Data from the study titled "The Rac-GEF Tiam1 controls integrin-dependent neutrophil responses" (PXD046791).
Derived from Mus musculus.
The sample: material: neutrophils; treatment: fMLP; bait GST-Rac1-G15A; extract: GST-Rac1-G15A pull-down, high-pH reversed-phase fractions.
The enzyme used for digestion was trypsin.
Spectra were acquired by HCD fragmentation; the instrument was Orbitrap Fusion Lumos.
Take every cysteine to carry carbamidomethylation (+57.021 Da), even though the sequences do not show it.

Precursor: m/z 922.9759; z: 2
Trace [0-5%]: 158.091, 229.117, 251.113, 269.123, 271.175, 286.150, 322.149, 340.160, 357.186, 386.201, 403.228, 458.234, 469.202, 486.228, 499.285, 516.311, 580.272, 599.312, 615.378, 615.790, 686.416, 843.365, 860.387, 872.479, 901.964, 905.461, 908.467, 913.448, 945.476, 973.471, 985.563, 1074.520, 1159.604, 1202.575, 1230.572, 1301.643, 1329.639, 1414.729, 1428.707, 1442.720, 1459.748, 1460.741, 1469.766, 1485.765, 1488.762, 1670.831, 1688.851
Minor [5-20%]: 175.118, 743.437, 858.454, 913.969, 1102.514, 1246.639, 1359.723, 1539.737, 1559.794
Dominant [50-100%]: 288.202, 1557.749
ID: no confident match
Observed mass: 1843.937 Da